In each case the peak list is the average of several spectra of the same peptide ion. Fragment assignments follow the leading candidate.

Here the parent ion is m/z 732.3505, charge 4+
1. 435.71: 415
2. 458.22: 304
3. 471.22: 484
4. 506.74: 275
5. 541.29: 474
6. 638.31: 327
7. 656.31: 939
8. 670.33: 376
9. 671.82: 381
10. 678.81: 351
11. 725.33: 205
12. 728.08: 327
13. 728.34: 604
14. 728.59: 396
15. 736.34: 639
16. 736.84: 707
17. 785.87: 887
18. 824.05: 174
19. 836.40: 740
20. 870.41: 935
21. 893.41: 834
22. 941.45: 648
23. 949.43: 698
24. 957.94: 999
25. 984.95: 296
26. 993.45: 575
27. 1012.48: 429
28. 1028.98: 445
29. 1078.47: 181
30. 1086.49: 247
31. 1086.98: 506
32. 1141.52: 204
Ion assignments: 435.71 [b8^2+], 458.22 [b4], 471.22 [b9^2+], 506.74 [b10^2+], 541.29 [y5], 638.31 [b6-18], 656.31 [b6], 670.33 [y6], 671.82 [y12^2+], 678.81 [b13^2+], 728.08 [parent-17^4+], 728.34 [b14^2+], 736.34 [y13^2+], 736.84 [y13^2+ 13C], 785.87 [y14^2+], 836.40 [y15^2+], 870.41 [b8], 893.41 [y16^2+], 941.45 [b9], 949.43 [y17-17^2+], 957.94 [y17^2+], 984.95 [y18-17^2+], 993.45 [y18^2+], 1012.48 [b10], 1028.98 [y19^2+], 1086.49 [y20^2+], 1086.98 [y20^2+ 13C], 1141.52 [b11]
Peptide call: KEEAPTVDAAENTVEGDDKKEEPPAEK [very high]
Modifications: none
Chemical formula: C122H196N32O51
Matched intensity: 94%
Bond coverage: 13 of 26
Residues whose order the peaks leave open: K1-A4, P5-T6, G16-E21, P23-K27

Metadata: The biological material was derived from Zea mays. Fragmentation method: CID.